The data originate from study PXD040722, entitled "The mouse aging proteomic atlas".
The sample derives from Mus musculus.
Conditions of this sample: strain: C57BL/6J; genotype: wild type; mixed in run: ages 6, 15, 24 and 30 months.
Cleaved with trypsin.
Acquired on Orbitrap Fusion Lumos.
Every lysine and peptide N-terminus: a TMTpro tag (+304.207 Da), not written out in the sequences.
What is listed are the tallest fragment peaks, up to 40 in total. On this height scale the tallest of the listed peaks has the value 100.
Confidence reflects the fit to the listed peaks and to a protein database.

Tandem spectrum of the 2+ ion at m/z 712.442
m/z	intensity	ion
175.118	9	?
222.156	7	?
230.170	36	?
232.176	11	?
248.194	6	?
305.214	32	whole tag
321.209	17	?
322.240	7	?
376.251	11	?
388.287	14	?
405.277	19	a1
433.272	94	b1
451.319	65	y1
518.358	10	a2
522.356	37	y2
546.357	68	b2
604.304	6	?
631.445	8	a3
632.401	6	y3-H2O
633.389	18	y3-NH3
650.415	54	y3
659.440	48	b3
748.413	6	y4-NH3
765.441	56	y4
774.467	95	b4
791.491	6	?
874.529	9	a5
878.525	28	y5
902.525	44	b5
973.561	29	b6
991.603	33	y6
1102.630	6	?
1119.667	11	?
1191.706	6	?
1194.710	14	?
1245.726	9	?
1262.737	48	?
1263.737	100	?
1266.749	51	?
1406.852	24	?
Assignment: QLIDQAK
Conf.: 99%
Modified residues: only the fixed ones | Theoretical neutral mass: 1422.8692 Da | Backbone bonds with an ion: 6 of 6 | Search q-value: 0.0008 | Protein: Copper homeostasis protein cutC homolog (Cutc, Q9D8X1) | Residues: 186-192 | Protein's organism: Mus musculus | Stretches of unproven order: none